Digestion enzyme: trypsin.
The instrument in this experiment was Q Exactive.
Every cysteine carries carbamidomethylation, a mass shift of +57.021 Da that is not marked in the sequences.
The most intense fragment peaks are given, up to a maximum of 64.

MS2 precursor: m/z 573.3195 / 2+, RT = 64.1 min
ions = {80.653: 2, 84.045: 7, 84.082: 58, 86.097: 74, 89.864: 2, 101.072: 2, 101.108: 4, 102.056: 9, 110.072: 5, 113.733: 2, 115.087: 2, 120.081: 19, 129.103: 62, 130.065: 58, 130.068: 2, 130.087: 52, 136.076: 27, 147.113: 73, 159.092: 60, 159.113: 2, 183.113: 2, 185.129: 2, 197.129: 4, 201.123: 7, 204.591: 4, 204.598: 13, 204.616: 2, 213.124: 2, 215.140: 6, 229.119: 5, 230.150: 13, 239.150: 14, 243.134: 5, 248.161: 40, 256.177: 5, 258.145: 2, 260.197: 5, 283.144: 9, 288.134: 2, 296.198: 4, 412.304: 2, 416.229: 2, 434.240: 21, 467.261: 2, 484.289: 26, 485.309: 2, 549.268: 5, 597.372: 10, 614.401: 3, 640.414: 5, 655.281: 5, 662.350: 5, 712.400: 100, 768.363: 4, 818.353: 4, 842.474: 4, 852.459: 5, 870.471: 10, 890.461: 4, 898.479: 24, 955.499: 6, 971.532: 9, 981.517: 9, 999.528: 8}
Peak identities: 147.11: y1; 248.16: y2; 434.24: y3; 549.27: y4; 662.35: y5; 890.46: y7; 256.18: b2; 484.29: b4; 597.37: b5; 712.40: b6; 898.48: b7; 999.53: b8; 129.10: y1-H2O; 130.09: y1-NH3; 230.15: y2-H2O; 416.23: y3-H2O; 239.15: b2-NH3; 467.26: b4-NH3; 981.52: b8-H2O; 971.53: a8; 201.12: int. LD-CO; 229.12: int. LD; 288.13: int. WT; 84.08: imm(K-NH3); 86.10: imm(L/I); 101.11: imm(K); 159.09: imm(W)
Top hit: VRLDIDWTK
Confidence in the match: confident, 99%
Other contenders: none
Elemental formula: C52H84N14O15
Precursor mass error: +0.3 ppm
Backbone bonds with an ion: 6 of 8
Observed mass: 1144.624 Da